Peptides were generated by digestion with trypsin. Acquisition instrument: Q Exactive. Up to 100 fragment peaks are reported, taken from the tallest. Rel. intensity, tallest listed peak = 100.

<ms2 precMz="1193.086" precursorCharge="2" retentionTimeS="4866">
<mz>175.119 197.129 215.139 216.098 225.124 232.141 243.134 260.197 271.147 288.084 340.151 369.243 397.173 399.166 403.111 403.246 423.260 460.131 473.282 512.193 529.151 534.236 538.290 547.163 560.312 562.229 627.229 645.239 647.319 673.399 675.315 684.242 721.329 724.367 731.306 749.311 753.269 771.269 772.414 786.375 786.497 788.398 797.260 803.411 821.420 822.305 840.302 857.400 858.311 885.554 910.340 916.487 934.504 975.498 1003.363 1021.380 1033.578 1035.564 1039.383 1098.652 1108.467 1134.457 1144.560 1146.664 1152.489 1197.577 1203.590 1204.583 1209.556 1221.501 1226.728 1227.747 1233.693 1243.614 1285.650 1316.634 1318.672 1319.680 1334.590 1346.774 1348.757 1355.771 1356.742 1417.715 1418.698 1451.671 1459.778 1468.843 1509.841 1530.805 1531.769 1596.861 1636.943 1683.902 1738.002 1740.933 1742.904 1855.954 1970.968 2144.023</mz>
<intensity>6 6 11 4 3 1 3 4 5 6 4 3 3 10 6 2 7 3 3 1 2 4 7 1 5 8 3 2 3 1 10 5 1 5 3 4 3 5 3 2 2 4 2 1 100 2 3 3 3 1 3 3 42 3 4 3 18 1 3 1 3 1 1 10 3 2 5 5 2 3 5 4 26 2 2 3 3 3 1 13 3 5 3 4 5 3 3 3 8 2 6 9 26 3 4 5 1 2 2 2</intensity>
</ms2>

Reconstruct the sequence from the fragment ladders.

At charge 2+, a precursor m/z of 1193.086 gives a neutral mass of 2384.157 Da.

y ladder (C-terminus first), start = water + proton (19.018):
y2 260.197: +241.179 = possibly K + L/I
y3 423.260: +163.063 = Y
y4 538.290: +115.030 = D
y5 724.367: +186.077 = W
y6 821.420: +97.053 = P
y7 934.504: +113.084 = L/I
y8 1033.578: +99.074 = V
y9 1146.664: +113.086 = L/I
y10 1233.693: +87.029 = S
y11 1346.774: +113.081 = L/I
y12 1509.841: +163.067 = Y
y13 1596.861: +87.020 = S
y14 1683.902: +87.041 = S
y15 1740.933: +57.031 = G
y16 1855.954: +115.021 = D
y17 1970.968: +115.014 = D
What is left from the last y ion to MH+: 414.20 = an unread stretch

b series read N-terminus first; origin at a proton (1.007):
b2 243.134: +242.127 = possibly E + L/I, or K + N
b ion 645.239: +402.105 = an unread stretch
b ion 1039.383: +394.144 = an unread stretch
b ion 1451.671: +412.288 = an unread stretch

Between the cleavages of b 243.134 and y 1970.968, by the precursor mass: 172.07 = possibly A + T

Result: (242.127 Da)(172.07 Da)DDGSSYLSLVLPWDY(241.179 Da), incomplete where a mass is shown. Read L as L or I.

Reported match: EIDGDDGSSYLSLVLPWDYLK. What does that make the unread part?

The gap of 242.127 is EI, calculated 242.127.
The gap of 172.07 is DG, calculated 172.048.
The gap of 241.179 is LK, calculated 241.179.
Its calculated mass is 2384.142 Da, and the precursor gives 2384.157.

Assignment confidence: very high
Peak annotations: a2 at 215.14, b2-H2O at 225.12, b2 at 243.13, y2 at 260.20, int(DGD) at 288.08, b3-H2O at 340.15, b4-H2O at 397.17, int(PWD) at 399.17, int(DGDD) at 403.11, y3 at 423.26, b5-H2O at 512.19, y4 at 538.29, int(PWDY) at 562.23, b6-H2O at 627.23, b6 at 645.24, int(PWDYL) at 675.32, b7-H2O at 684.24, y5 at 724.37, y6-H2O at 803.41, y6 at 821.42, b9-H2O at 858.31, y7-H2O at 916.49, y7 at 934.50, b10-H2O at 1021.38, y8 at 1033.58, b10 at 1039.38, b11-H2O at 1134.46, y9 at 1146.66, b12-H2O at 1221.50, y10 at 1233.69, b13-H2O at 1334.59, y11 at 1346.77, b14 at 1451.67, y12 at 1509.84, y13 at 1596.86, y14 at 1683.90, y15 at 1740.93, y16 at 1855.95, y17 at 1970.97